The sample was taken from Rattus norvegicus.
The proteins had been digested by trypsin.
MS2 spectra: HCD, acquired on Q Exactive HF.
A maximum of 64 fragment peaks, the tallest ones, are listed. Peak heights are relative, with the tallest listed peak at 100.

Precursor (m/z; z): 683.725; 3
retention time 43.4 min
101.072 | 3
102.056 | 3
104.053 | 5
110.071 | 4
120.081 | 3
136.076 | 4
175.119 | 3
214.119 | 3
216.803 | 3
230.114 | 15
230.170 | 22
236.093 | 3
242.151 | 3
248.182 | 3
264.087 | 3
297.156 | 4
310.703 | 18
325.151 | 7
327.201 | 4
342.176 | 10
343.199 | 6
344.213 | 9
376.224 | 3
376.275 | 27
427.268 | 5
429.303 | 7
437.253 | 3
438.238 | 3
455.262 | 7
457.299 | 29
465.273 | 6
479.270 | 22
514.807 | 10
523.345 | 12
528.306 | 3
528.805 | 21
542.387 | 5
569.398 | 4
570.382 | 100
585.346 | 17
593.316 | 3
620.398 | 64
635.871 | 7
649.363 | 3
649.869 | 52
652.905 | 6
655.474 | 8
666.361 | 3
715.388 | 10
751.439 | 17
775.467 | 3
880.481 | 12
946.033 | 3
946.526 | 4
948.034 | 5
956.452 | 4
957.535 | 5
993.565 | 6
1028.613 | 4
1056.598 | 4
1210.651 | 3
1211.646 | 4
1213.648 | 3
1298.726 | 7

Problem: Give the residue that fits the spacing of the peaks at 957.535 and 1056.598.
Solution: The gap comes to 99.063. The residue that fits is valine (V), residue mass 99.068.

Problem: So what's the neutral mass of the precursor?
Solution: Applying (m/z − 1.00728) × 3 yields 2048.153 Da.

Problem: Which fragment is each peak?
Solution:
376.275 y1 +K[TMT6plex]
523.345 y2 +F
620.398 y3 +P
310.703 y3++
751.439 y4 +M
376.224 y4++
880.481 y5 +E
993.565 y6 +L
957.535 b7
479.270 b7++
1056.598 b8 +V
528.805 b8++
585.346 b9++ +L
1298.726 b10 +E
649.869 b10++
715.388 b11++ +M
327.201 b4-H2O++
1028.613 a8
230.114 int TQ
101.072 imm Q
102.056 imm E
104.053 imm M
120.081 imm F
230.170 whole tag

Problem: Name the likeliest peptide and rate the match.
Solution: [TMT6plex]-RVGEGTQVLEMPFK[TMT6plex]
Conf.: 99%

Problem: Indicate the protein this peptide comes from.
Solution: Ac2-248 (Serpinc1, Q7TPI9), residues 252 to 265 (other genes whose proteins hold it: 1).